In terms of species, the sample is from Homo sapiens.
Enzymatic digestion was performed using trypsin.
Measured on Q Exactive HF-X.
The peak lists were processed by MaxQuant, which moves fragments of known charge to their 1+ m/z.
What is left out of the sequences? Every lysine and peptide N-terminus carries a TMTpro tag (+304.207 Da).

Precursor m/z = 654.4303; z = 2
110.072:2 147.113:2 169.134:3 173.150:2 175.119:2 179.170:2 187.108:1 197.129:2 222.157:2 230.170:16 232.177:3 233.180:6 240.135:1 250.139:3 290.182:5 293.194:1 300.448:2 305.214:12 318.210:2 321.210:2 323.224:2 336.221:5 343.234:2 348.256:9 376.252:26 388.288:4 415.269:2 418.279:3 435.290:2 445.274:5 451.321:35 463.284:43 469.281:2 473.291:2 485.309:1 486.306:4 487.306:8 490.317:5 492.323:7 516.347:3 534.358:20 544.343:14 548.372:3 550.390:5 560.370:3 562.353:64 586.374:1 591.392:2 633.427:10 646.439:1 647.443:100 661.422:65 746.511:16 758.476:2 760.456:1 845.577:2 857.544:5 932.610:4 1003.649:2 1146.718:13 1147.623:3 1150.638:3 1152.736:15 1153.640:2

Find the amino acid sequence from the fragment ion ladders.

Precursor (2+) at m/z 654.4303: neutral mass 1306.846 Da.

Beginning at water plus a proton (19.018), read the y ions from the C-terminus:
y1 451.321: +432.303 = K(+304.21)
y2 550.390: +99.069 = V
y3 647.443: +97.053 = P
y4 746.511: +99.068 = V
y5 845.577: +99.066 = V
y6 932.610: +87.033 = S
Delta (MH+ - last y): 375.24 = A with the terminal +304.21

b fragments, read from the N-terminus, starting with one proton (1.007):
b1 376.252: +375.245 = A with the terminal +304.21
b2 463.284: +87.032 = S
b3 562.353: +99.069 = V
b4 661.422: +99.069 = V
b5 758.476: +97.054 = P
b6 857.544: +99.068 = V
From: last b ion; to: whole peptide (MH+ - H2O); difference: 432.30 = K(+304.21)

ASVVPVK matches; calculated mass 1306.847 Da.

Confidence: high, 99%
Fragment ions: {"647.443": "y3", "661.422": "b4", "562.353": "b3", "463.284": "b2", "451.321": "y1", "376.252": "b1", "534.358": "a3", "746.511": "y4", "544.343": "b3-18", "305.214": "tag ion", "633.427": "a4", "348.256": "a1", "857.544": "b6", "550.390": "y2", "445.274": "b2-18", "932.610": "y6", "169.134": "int(VP-28)", "435.290": "a2", "758.476": "b5", "197.129": "int(VP)", "845.577": "y5", "187.108": "int(SV)"}